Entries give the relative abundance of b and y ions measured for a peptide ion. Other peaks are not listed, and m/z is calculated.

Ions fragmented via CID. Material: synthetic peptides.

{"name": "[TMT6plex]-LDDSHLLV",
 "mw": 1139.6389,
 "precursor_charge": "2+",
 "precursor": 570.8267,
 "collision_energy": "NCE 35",
 "mz": [231.170, 399.703, 455.745, 458.281, 512.287, 573.308, 660.340, 797.399, 798.399, 910.483],
 "y": [1, 54, 100, 4, 74, 1, 3, 10, 4, 4],
 "label": ["y2", "y7 2+", "b6 2+", "b2", "b7 2+", "b3", "b4", "b5", "y7", "b6"]}

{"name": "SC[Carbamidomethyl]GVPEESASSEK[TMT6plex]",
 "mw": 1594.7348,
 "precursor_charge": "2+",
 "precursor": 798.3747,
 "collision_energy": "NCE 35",
 "mz": [248.070, 305.091, 376.276, 404.160, 501.213, 505.318, 592.350, 596.798, 630.255, 646.333, 674.843, 679.382, 750.419, 754.859, 759.298, 837.452, 846.330, 917.367, 966.494, 1004.399, 1091.431, 1192.589, 1220.474, 1348.679],
 "y": [3, 8, 20, 17, 2, 3, 7, 43, 6, 3, 7, 13, 6, 2, 7, 10, 2, 3, 4, 2, 2, 100, 4, 2],
 "label": ["b2", "b3", "y1", "b4", "b5", "y2", "y3", "y9 2+", "b6", "y10 2+", "y11 2+", "y4", "y5", "y12 2+", "b7", "y6", "b8", "b9", "y7", "b10", "b11", "y9", "b12", "y11"]}

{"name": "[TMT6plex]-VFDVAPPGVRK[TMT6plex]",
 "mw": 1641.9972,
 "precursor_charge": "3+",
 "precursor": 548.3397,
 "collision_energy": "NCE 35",
 "mz": [329.239, 376.276, 393.263, 441.790, 476.307, 477.308, 526.843, 532.377, 584.356, 591.334, 634.372, 657.890, 688.467, 690.402, 761.440, 785.519, 882.572, 953.609],
 "y": [9, 8, 2, 23, 4, 9, 100, 4, 6, 62, 5, 42, 1, 11, 26, 3, 6, 2],
 "label": ["b1", "y1", "y5 2+", "y6 2+", "b2", "y7 2+", "y8 2+", "y2", "y9 2+", "b3", "b10 2+", "y10 2+", "y4", "b4", "b5", "y5", "y6", "y7"]}

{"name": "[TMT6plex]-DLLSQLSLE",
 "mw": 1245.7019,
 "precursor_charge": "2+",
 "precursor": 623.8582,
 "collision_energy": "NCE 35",
 "mz": [261.145, 345.197, 348.177, 458.281, 461.261, 571.365, 589.319, 658.397, 676.351, 786.456, 789.435, 899.540, 986.572, 1099.656],
 "y": [27, 27, 33, 60, 20, 60, 100, 13, 20, 40, 13, 67, 93, 13],
 "label": ["y2", "b1", "y3", "b2", "y4", "b3", "y5", "b4", "y6", "b5", "y7", "b6", "b7", "b8"]}

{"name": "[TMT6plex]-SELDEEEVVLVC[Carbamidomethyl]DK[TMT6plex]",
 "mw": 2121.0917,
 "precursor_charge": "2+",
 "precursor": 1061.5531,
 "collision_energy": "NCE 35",
 "mz": [317.202, 376.276, 446.245, 491.303, 559.329, 651.333, 674.356, 750.402, 782.392, 803.398, 863.486, 932.441, 962.554, 1061.484, 1160.552, 1190.665, 1259.620, 1319.708, 1372.704, 1448.750, 1471.773, 1563.777, 1631.804, 1676.861, 1746.831, 1805.904],
 "y": [3, 53, 22, 9, 13, 57, 100, 43, 1, 31, 67, 42, 51, 7, 74, 24, 78, 19, 47, 46, 27, 13, 3, 11, 28, 2],
 "label": ["b1", "y1", "b2", "y2", "b3", "y3", "b4", "y4", "y11 2+", "b5", "y5", "b6", "y6", "b7", "b8", "y8", "b9", "y9", "b10", "y10", "b11", "y11", "b12", "y12", "b13", "y13"]}

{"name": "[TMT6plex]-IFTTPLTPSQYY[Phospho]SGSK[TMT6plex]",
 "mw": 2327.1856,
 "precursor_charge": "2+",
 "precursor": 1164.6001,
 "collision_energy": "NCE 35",
 "mz": [343.254, 376.276, 463.308, 490.323, 520.329, 591.370, 607.361, 663.302, 692.418, 770.368, 789.471, 818.895, 850.391, 902.555, 993.477, 1003.603, 1013.454, 1100.655, 1141.513, 1187.687, 1228.545, 1315.746, 1325.598, 1426.645, 1478.809, 1539.729, 1636.782, 1721.839, 1737.830, 1838.877, 1865.892, 1985.946],
 "y": [9, 5, 3, 21, 5, 25, 10, 2, 79, 2, 1, 3, 7, 37, 2, 79, 10, 6, 2, 3, 23, 6, 100, 22, 5, 14, 81, 3, 7, 6, 1, 9],
 "label": ["b1", "y1", "y2", "b2", "y3", "b3", "y4", "y9 2+", "b4", "y11 2+", "b5", "y12 2+", "y5", "b6", "y15 2+", "b7", "y6", "b8", "y7", "b9", "y8", "b10", "y9", "y10", "b11", "y11", "y12", "b12", "y13", "y14", "b14", "y15"]}

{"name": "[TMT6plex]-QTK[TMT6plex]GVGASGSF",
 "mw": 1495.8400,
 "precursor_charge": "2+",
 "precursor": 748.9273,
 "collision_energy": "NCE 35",
 "mz": [253.118, 358.229, 459.276, 468.209, 486.816, 515.326, 525.230, 550.845, 594.361, 622.872, 624.299, 666.388, 681.320, 816.534, 873.556, 972.624, 1029.646, 1038.578, 1100.683, 1139.626, 1187.715],
 "y": [1, 10, 5, 1, 32, 30, 2, 55, 58, 54, 2, 100, 4, 9, 7, 15, 5, 9, 6, 19, 1],
 "label": ["y2", "b1", "b2", "y5", "b5 2+", "b6 2+", "y6", "b7 2+", "b8 2+", "b9 2+", "y7", "b10 2+", "y8", "b3", "b4", "b5", "b6", "y9", "b7", "y10", "b8"]}

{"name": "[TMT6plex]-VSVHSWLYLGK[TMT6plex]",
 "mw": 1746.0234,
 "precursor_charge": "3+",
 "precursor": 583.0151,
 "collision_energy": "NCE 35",
 "mz": [273.694, 326.703, 329.239, 370.219, 376.276, 416.271, 433.297, 463.258, 504.808, 515.339, 519.800, 546.381, 548.324, 601.332, 616.853, 652.398, 657.874, 666.387, 686.385, 709.445, 739.430, 822.529, 1008.608],
 "y": [2, 3, 1, 16, 30, 2, 100, 53, 6, 7, 86, 57, 6, 74, 3, 9, 92, 3, 18, 69, 6, 17, 2],
 "label": ["y3 2+", "b4 2+", "b1", "b5 2+", "y1", "b2", "y2", "b6 2+", "y6 2+", "b3", "b7 2+", "y3", "y7 2+", "b8 2+", "y8 2+", "b4", "b9 2+", "y9 2+", "b10 2+", "y4", "b5", "y5", "y6"]}